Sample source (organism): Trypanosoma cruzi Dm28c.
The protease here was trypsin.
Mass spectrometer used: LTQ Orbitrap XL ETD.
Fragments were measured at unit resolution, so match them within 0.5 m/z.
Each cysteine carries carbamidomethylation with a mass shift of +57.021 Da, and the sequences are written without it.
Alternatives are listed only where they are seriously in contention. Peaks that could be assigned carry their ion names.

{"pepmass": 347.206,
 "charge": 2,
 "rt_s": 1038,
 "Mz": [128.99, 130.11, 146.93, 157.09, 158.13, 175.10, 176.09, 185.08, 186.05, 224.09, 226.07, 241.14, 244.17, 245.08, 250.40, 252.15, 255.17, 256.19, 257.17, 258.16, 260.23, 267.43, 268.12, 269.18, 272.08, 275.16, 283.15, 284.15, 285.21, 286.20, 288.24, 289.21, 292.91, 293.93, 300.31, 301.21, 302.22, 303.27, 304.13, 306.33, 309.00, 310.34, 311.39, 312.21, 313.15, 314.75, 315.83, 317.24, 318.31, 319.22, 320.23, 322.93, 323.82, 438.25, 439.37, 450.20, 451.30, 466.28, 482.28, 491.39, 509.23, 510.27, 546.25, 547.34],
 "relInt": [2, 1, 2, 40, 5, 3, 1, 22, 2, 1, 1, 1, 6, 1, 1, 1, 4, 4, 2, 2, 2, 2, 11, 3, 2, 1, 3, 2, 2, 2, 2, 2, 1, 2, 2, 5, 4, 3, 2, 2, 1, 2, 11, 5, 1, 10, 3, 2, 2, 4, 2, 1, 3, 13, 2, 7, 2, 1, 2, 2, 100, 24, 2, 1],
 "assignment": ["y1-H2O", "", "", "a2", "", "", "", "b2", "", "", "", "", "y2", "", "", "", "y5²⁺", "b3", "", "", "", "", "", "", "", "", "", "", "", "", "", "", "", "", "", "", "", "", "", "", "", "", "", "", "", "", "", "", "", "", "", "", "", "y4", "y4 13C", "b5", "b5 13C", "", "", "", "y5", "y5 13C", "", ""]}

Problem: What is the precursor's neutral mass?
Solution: The expression (m/z − 1.00728) × 2 evaluates to 692.397 Da.

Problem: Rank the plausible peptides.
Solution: AIAGHPK
Assignment confidence: high, 99%

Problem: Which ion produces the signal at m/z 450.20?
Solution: The signal at m/z 450.20 corresponds to b5, namely the first 5 residues (AIAGH), charge 1+.